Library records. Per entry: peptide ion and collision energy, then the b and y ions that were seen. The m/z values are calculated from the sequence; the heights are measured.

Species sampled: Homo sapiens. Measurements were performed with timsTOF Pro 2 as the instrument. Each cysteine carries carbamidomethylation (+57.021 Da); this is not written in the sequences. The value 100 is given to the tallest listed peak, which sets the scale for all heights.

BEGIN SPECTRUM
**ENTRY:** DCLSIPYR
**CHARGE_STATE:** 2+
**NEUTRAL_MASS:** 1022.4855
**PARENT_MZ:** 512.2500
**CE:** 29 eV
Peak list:
276.065 : 56 b2+,
338.182 : 10 y2+,
389.149 : 35 b3+,
435.235 : 65 y3+,
548.319 : 51 y4+,
635.351 : 100 y5+,
748.435 : 47 y6+
END SPECTRUM

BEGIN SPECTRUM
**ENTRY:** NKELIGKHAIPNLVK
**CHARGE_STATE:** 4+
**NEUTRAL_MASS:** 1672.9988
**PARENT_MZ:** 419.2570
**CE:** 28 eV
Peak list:
243.145 : 65 b2+,
246.181 : 57 y2+,
359.265 : 43 y3+,
372.188 : 22 b3+,
473.308 : 24 y4+,
485.272 : 31 b4+,
552.830 : 50 b10++,
570.361 : 100 y5+,
595.374 : 21 y11++,
598.356 : 25 b5+,
716.438 : 9 y13++,
754.482 : 36 y7+
END SPECTRUM

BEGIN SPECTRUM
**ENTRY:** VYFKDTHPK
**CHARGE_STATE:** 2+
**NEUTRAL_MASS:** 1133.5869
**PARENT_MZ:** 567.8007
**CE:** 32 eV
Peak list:
263.139 : 13 b2+,
482.272 : 100 y4+,
597.299 : 65 y5+,
725.394 : 73 y6+,
872.462 : 80 y7+,
1035.526 : 60 y8+
END SPECTRUM

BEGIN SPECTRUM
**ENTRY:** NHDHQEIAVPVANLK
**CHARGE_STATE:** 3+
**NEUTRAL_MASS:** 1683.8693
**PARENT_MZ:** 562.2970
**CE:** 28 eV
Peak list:
252.109 : 87 b2+,
321.203 : 41 y6++,
381.152 : 95 b6++,
437.694 : 13 b7++,
445.277 : 28 y4+,
473.212 : 100 b8++,
522.747 : 90 b9++,
544.345 : 32 y5+,
641.398 : 48 y6+,
740.466 : 12 y7+,
1044.486 : 35 b9+
END SPECTRUM

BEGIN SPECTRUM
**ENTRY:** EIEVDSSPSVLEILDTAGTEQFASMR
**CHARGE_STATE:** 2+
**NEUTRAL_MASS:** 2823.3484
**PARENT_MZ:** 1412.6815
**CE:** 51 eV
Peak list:
372.177 : 60 b3+,
393.191 : 19 y3+,
464.229 : 47 y4+,
611.297 : 53 y5+,
673.304 : 43 b6+,
760.336 : 17 b7+,
857.389 : 40 b8+,
868.398 : 84 y7+,
1026.467 : 59 y9+,
1043.489 : 47 b10+,
1097.504 : 100 y10+,
1156.573 : 38 b11+,
1313.579 : 38 y12+,
1398.700 : 22 b13+,
1426.663 : 17 y13+,
1511.784 : 24 b14+,
1539.747 : 17 y14+
END SPECTRUM

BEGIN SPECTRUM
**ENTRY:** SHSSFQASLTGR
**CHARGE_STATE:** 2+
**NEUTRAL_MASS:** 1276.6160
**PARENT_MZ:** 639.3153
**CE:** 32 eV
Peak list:
225.098 : 62 b2+,
312.130 : 53 b3+,
333.188 : 30 y3+,
399.162 : 31 b4+,
446.272 : 60 y4+,
533.304 : 32 y5+,
546.231 : 44 b5+,
604.341 : 100 y6+,
732.400 : 38 y7+,
832.358 : 38 b8+,
879.468 : 96 y8+,
966.500 : 43 y9+,
1053.532 : 94 y10+
END SPECTRUM

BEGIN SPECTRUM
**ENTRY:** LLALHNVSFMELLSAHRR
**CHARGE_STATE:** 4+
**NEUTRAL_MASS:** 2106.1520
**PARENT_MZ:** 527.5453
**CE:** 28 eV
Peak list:
313.678 : 77 y5++,
426.762 : 28 y7++,
491.283 : 66 y8++,
556.803 : 89 y9++,
626.348 : 60 y5+,
630.338 : 16 y10++,
662.398 : 12 b6+,
673.854 : 50 y11++,
723.388 : 44 y12++,
739.432 : 23 y6+,
780.409 : 100 y13++,
848.939 : 24 y14++
END SPECTRUM